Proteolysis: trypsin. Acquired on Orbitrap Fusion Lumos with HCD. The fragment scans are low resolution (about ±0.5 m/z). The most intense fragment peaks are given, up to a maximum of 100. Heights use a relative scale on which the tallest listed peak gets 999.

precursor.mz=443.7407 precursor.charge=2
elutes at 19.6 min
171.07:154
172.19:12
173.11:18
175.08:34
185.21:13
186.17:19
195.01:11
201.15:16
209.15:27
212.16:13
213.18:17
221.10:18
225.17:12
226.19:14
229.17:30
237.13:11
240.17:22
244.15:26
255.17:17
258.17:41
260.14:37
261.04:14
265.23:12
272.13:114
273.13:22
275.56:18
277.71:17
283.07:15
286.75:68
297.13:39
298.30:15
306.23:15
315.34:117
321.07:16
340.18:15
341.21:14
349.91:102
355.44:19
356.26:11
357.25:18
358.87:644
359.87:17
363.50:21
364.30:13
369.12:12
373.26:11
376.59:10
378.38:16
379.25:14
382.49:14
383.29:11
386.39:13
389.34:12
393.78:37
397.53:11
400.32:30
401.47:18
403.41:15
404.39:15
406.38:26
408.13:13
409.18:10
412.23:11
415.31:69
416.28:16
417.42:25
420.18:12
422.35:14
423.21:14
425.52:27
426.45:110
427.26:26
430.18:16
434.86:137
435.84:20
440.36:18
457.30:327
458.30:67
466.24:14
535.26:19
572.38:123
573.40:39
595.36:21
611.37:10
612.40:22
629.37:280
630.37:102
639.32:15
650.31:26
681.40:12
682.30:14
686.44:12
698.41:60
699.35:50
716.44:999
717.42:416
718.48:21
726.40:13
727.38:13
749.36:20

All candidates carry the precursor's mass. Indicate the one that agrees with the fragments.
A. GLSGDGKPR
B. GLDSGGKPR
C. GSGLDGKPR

A, that is, GLSGDGKPR. b and y ions with a match: 16 for A, 12 for B and 11 for C.

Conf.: firm
Explained peaks: 716.44 -> y7, 358.87 -> y7^2, 717.42 -> y7+i, 457.30 -> y4, 629.37 -> y6, 171.07 -> b2, 434.86 -> parent-H2O^2, 572.38 -> y5, 315.34 -> y6^2 or b4, 272.13 -> y2, 349.91 -> y7-H2O^2, 630.37 -> y6+i, 415.31 -> y8^2, 286.75 -> y5^2, 458.30 -> y4+i, 698.41 -> y7-H2O, 258.17 -> b3, 297.13 -> b4-H2O, 573.40 -> y5+i, 175.08 -> y1, 229.17 -> y4^2, 400.32 -> y3, 240.17 -> b3-H2O, 612.40 -> y6-NH3